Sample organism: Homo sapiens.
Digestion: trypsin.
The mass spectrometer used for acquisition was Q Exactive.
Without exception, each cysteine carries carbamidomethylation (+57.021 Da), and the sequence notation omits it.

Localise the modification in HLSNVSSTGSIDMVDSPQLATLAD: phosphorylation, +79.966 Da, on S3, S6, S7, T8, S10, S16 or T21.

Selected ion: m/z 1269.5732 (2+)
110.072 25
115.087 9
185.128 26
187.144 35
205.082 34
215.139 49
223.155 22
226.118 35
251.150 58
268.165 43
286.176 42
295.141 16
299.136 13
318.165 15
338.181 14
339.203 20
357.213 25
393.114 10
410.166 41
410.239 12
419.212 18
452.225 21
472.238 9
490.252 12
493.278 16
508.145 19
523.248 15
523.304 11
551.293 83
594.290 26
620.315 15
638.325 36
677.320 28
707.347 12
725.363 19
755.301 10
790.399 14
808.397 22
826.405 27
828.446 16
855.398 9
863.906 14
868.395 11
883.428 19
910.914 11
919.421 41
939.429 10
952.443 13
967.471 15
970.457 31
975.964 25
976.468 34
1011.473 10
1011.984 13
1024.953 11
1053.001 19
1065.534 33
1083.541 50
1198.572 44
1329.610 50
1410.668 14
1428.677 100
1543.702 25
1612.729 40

y4 at 419.212, y5 at 490.252 and y8 at 828.446 can be explained by S16 but not by T21. Checked against b11 at 1083.541, b13 at 1329.610 and b14 at 1428.677: S16 fits, no fit for S10. The signal assigned to b11 at 1083.541, b13 at 1329.610 and b14 at 1428.677 is compatible with S16 and not with T8. HLSNVSSTGSIDMVDS(+79.97)PQLATLAD, with S16 as the site.

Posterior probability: 0.99
Interpreted peaks: 1428.68 (b14), 551.29 (b5), 251.15 (b2), 1083.54 (b11), 1329.61 (b13), 215.14 (internal TL), 1198.57 (b12), 268.17 (internal LAT-H2O), 286.18 (internal LAT), 919.42 (b18-H3PO4++), 1612.73 (b16-H3PO4), 638.33 (b6), 226.12 (internal PQ), 187.14 (internal TL-CO), 205.08 (y2), 976.47 (b19-H3PO4++ isotope), 1065.53 (b11-H2O), 970.46 (b10), 826.41 (b8), 185.13 (internal LA), 1543.70 (b15), 975.96 (b19-H3PO4++), 110.07 (imm. H), 357.21 (internal ATLA), 808.40 (b8-H2O), 223.16 (a2), 452.23 (b4), 339.20 (internal PQL), 725.36 (b7), 883.43 (b9), 508.15 (internal DS(+79.97)PQ), 419.21 (y4), 828.45 (y8), 620.32 (b6-H2O), 318.17 (y3), 338.18 (b3), 1410.67 (b14-H2O), 952.44 (b10-H2O), 490.25 (y5), 707.35 (b7-H2O), 410.24 (internal PQLA), 1024.95 (b19++), 393.11 (internal S(+79.97)PQ), 1011.47 (b20-H3PO4++), 472.24 (y5-H2O), 855.40 (b17-H3PO4++)